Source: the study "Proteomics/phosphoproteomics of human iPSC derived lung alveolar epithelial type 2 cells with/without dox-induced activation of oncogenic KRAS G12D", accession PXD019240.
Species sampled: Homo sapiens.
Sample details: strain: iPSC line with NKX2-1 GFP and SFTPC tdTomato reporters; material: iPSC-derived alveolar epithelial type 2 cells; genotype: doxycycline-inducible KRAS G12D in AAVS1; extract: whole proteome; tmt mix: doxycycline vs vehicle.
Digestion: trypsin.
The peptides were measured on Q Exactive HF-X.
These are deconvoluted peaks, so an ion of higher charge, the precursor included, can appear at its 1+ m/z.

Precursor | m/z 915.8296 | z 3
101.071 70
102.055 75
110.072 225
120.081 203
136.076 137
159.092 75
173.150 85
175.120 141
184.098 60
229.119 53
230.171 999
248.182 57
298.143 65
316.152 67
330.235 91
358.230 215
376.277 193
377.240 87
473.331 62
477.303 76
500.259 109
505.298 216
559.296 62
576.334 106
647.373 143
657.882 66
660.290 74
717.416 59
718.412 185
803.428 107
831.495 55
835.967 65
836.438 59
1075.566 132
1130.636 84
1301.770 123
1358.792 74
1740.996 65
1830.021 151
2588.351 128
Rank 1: (+229.16)-QFAAALEDLNEAIK(+229.16)LC(+57.02)PNNR
Reliability: confident, 99%
Modifications: a TMT 6/10/11-plex tag on the N-terminus, a TMT 6/10/11-plex tag on K14 and carbamidomethylation on C16
Intensity explained: 61%
Bond coverage: 12 of 19
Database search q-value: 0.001
Organism: Homo sapiens
Observed mass: 2744.467 Da
Order taken from the database: E7-D8, L9-E11, A12-I13, K14-L15, P17-N19
Peak identities:
| m/z | ion |
|---|---|
| 101.07 | immonium Q |
| 102.06 | immonium E |
| 120.08 | immonium F |
| 175.12 | y1 |
| 230.17 | whole tag |
| 330.24 | a1 |
| 358.23 | b1 |
| 477.30 | a2 |
| 500.26 | y4 |
| 505.30 | b2 |
| 576.33 | b3 |
| 647.37 | b4 |
| 657.88 | y9^2 |
| 660.29 | y5 |
| 718.41 | b5 |
| 831.50 | b6 |
| 835.97 | y12^2 |
| 1075.57 | b8 |
| 1130.64 | y7 |